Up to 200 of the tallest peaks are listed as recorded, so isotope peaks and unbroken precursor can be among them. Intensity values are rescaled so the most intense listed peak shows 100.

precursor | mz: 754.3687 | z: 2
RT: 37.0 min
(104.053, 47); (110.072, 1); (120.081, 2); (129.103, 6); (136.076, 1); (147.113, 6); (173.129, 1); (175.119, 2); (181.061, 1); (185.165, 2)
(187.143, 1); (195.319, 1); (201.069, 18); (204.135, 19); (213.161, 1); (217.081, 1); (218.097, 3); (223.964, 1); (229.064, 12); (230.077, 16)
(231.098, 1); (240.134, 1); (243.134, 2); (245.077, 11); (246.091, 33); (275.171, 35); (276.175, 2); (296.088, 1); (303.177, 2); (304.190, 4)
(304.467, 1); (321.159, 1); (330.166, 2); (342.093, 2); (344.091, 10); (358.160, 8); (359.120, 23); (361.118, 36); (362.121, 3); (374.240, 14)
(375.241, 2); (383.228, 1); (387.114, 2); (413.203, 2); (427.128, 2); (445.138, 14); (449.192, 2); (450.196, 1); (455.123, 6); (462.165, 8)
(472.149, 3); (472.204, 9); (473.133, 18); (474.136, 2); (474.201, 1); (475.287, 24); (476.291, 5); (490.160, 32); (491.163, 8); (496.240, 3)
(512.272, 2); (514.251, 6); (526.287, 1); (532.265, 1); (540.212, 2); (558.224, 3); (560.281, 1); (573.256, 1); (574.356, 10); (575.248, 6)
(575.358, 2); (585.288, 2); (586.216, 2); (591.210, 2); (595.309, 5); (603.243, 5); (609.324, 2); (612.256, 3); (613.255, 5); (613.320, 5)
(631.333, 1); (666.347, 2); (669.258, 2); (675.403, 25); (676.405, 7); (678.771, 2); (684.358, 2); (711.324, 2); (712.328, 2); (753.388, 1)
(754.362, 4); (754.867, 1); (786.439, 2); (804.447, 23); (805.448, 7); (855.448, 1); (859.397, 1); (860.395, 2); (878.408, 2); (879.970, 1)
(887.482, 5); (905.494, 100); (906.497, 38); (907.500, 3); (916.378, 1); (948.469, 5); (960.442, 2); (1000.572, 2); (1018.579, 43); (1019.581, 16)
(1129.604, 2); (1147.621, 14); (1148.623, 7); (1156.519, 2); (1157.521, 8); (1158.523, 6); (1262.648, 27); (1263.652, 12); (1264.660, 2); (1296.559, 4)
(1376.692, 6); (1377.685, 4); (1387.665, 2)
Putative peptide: MNDEITETVTVAGK
Estimated confidence: 99%
Other contenders: none close
Modified residues: none
Calculated monoisotopic mass: 1506.7236 Da
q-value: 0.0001
From protein: Diaminopimelate decarboxylase (lysA, Q55484)
Position in protein: 377-390
Taxon: Synechocystis sp.
Observed mass: 1506.723 Da
Order not fixed by the main ion series: none
Assigned peaks:
y1 +K: 147.113
y2 +G: 204.135
y3 +A: 275.171
y4 +V: 374.240
y5 +T: 475.287
y6 +V: 574.356
y7 +T: 675.403
y8 +E: 804.447
y9 +T: 905.494
y10 +I: 1018.579
y11 +E: 1147.621
y12 +D: 1262.648
y13 +N: 1376.692
b2 +MN: 246.091
b3 +D: 361.118
b4 +E: 490.160
b5 +I: 603.243
y1-H2O: 129.103
y8-H2O: 786.439
y9-H2O: 887.482
y10-H2O: 1000.572
y11-H2O: 1129.604
b2-NH3: 229.064
b3-NH3: 344.091
b4-H2O: 472.149
b4-NH3: 473.133
b5-NH3: 586.216
b8-H2O: 916.378
a2: 218.097
a4: 462.165
a5: 575.248
internal-DE-CO: 217.081
internal-ND: 230.077
internal-TE: 231.098
internal-EI: 243.134
internal-DE: 245.077
internal-ETV: 330.166
internal-DEI: 358.160
internal-NDE: 359.120
internal-NDEI: 472.204
Imm-M: 104.053
y3 M+1: 276.175
b3 M+1: 362.121
y4 M+1: 375.241
b4-NH3 M+1: 474.136
y5 M+1: 476.291
b4 M+1: 491.163
y6 M+1: 575.358
y7 M+1: 676.405
y8 M+1: 805.448
y9 M+1: 906.497
y9 M+2: 907.500
y10 M+1: 1019.581
y11 M+1: 1148.623
y12 M+1: 1263.652
y12 M+2: 1264.660
y13 M+1: 1377.685

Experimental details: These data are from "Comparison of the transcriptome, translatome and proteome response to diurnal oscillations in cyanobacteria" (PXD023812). The sample was sourced from Synechocystis sp. PCC 6803 substr. GT-I. Conditions of this sample: strain: PCC 6803 substrain GT-I; material: cells; medium: BG-11; setting: turbidostat photobioreactor, artificial day-night light regime, 7% CO2. The protease here was trypsin. How were the spectra acquired? On Q Exactive HF, using HCD.